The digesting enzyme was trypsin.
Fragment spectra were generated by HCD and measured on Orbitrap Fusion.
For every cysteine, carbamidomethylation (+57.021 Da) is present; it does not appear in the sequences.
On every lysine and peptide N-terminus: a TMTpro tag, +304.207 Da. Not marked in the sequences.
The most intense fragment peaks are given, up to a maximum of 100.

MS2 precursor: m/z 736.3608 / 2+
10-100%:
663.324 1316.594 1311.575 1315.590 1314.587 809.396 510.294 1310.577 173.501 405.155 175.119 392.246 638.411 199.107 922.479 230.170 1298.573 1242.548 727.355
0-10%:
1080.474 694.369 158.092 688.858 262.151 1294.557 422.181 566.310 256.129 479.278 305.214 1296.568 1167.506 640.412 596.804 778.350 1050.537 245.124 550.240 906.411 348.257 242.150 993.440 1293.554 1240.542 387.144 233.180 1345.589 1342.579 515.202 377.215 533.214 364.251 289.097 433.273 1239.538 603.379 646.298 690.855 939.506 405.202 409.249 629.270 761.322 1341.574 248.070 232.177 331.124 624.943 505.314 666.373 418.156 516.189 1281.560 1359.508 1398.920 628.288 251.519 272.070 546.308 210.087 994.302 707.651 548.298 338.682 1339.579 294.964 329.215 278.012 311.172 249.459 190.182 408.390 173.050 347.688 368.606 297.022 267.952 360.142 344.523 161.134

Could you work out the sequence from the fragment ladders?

Neutral mass 1470.707 Da (precursor m/z 736.3608, 2+).

Here is the y series, read from the C-terminus and starting from water plus a proton (19.018):
y1 175.119: +156.101 = R
y2 262.151: +87.032 = S
y3 422.181: +160.030 = C(+57.02)
y4 550.240: +128.059 = Q
y5 663.324: +113.084 = L/I
y6 778.350: +115.026 = D
y7 906.411: +128.061 = Q
y8 993.440: +87.029 = S
y9 1080.474: +87.034 = S
Gap between the last y ion and the whole peptide (MH+): 391.24 = S with the terminal +304.21

From a start of one proton (1.007), the b ions read from the N-terminal end:
b1 392.246: +391.239 = S with the terminal +304.21
b2 479.278: +87.032 = S
b3 566.310: +87.032 = S
b4 694.369: +128.059 = Q
b5 809.396: +115.027 = D
b6 922.479: +113.083 = L/I
b7 1050.537: +128.058 = Q
Step from the last b ion to MH+ less water: 403.17 = residues not identified by this step

The peptide SSSQDLQCSR is the match, with a theoretical mass of 1470.706 Da. The masses do not tell L from I, so that choice is not read from the ladders.

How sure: confident
Peak labels: 158.092 (y1-NH3), 175.119 (y1), 245.124 (y2-NH3), 262.151 (y2), 305.214 (whole tag), 331.124 (int(SQD)), 364.251 (a1), 392.246 (b1), 405.155 (y3-NH3), 418.156 (int(SSQD)), 422.181 (y3), 479.278 (b2), 533.214 (y4-NH3), 548.298 (b3-H2O), 550.240 (y4), 566.310 (b3), 646.298 (y5-NH3), 663.324 (y5), 666.373 (a4), 694.369 (b4), 727.355 (parent-H2O++), 761.322 (y6-NH3), 778.350 (y6), 809.396 (b5), 906.411 (y7), 922.479 (b6), 993.440 (y8), 1050.537 (b7), 1080.474 (y9)